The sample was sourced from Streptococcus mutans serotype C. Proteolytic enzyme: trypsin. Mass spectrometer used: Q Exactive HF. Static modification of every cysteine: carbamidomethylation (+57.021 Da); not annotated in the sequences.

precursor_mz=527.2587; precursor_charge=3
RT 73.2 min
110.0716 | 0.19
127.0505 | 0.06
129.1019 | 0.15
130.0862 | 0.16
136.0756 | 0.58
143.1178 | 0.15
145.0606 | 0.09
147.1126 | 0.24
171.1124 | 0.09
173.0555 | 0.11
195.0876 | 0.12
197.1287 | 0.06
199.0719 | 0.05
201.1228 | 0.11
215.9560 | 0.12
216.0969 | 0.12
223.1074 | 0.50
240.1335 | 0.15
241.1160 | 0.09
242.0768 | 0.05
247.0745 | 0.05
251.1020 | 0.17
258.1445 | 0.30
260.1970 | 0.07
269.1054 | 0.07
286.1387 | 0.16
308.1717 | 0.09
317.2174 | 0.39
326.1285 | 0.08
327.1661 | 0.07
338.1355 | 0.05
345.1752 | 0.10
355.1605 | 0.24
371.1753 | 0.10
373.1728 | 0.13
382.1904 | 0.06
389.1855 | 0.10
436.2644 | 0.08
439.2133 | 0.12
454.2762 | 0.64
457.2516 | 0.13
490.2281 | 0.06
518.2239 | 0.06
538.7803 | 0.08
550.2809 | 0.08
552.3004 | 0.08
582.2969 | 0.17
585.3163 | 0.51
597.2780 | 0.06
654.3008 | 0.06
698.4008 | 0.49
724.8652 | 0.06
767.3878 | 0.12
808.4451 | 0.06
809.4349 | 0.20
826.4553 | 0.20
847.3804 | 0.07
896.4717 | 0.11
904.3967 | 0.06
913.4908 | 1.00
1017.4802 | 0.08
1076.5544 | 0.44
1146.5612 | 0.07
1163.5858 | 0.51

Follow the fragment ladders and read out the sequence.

Precursor: m/z 527.2587; charge: 3+; neutral mass: 1578.754 Da.

Reading the y ions from the C-terminus, with water plus a proton (19.018) as the start:
y1 147.1126: +128.0948 = K
y2 260.1970: +113.0844 = L/I
y3 317.2174: +57.0204 = G
y4 454.2762: +137.0588 = H
y5 585.3163: +131.0401 = M
y6 698.4008: +113.0845 = L/I
y7 826.4553: +128.0545 = Q
y8 913.4908: +87.0355 = S
y9 1076.5544: +163.0636 = Y
y10 1163.5858: +87.0314 = S
Taking the last y ion from MH+ leaves 416.18 = a gap of unknown composition

Putting the steps together: [416.18 Da]SYSQLMHGLK. This is not a full sequence. I and L are not distinguished.

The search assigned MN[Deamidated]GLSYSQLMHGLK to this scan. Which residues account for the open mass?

MN[Deamidated]GL weighs 416.173, for the gap of 416.18.
Calculated mass 1578.753 Da; observed 1578.754 Da.

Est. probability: 0.99
Labelled peaks:
mz,ion
110.0716,imm H
129.1019,y1-H2O
130.0862,y1-NH3
136.0756,imm Y
143.1178,GL-CO internal
145.0606,N[Deamidated]G-CO internal
147.1126,y1
171.1124,GL internal
173.0555,N[Deamidated]G internal
195.0876,HG internal
201.1228,LS internal
216.0969,SQ internal
223.1074,SY-CO internal
240.1335,GLS-H2O internal
247.0745,b2
251.1020,SY internal
258.1445,GLS internal
260.1970,y2
269.1054,MH internal
286.1387,N[Deamidated]GL internal
308.1717,HGL internal
317.2174,y3
326.1285,MHG internal
338.1355,SYS internal
373.1728,N[Deamidated]GLS internal
382.1904,LMH internal
436.2644,y4-H2O
439.2133,LMHG internal
454.2762,y4
457.2516,y8++
538.7803,y9++
582.2969,y10++
585.3163,y5
698.4008,y6
724.8652,y13++
809.4349,y7-NH3
826.4553,y7
896.4717,y8-NH3
913.4908,y8
1076.5544,y9
1146.5612,y10-NH3
1163.5858,y10